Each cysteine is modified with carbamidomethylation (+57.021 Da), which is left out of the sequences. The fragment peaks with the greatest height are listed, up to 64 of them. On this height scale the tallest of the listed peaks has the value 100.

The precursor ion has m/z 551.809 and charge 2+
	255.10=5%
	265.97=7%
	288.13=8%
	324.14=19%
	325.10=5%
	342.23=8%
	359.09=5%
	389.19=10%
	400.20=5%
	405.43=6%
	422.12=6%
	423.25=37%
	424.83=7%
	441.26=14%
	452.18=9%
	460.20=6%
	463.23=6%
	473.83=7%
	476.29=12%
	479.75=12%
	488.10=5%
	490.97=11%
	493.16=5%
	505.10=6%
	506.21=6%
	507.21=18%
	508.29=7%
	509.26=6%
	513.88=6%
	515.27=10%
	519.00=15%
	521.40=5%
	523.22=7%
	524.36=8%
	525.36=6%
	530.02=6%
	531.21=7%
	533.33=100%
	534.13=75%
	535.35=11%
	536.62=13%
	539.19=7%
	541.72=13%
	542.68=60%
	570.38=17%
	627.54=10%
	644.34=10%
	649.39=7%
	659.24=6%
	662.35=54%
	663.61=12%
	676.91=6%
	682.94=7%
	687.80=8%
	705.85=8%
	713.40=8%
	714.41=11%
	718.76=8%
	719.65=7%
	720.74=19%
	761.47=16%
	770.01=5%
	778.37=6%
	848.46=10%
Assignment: (fo)-LLSVEGSTLR [90%]
Chemical formula: C47H83N13O17; Calculated monoisotopic mass: 1101.6030 Da; Explained intensity: 48%; Bond coverage: 7 of 9; From protein: Unconventional myosin-Ic (MYO1C, O00159); Protein positions: 341-350; Organism: Homo sapiens; Measured neutral mass: 1101.603 Da
Annotation: 255.10 [b2] | 288.13 [y2] | 324.14 [b3-H2O] | 342.23 [b3] | 389.19 [y3] | 423.25 [b4-H2O] | 441.26 [b4] | 476.29 [y4] | 515.27 [y5-H2O] | 533.33 [y5] | 542.68 [precursor-H2O++] | 570.38 [b5] | 644.34 [y6-H2O] | 662.35 [y6] | 714.41 [b7] | 761.47 [y7] | 848.46 [y8]

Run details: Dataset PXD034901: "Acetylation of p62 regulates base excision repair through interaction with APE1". The sample was sourced from Homo sapiens. Conditions of this sample: material: cells; genotype: Flag-p62 K264Q (acetylation-mimic) expression; treatment: pull-down bait Flag-p62-K264Q; extract: Flag-M2 affinity purification. Cleavage enzyme: trypsin. Fragmentation: CID; instrument: LTQ Orbitrap Elite. Fragments were measured at unit resolution, so match them within 0.5 m/z.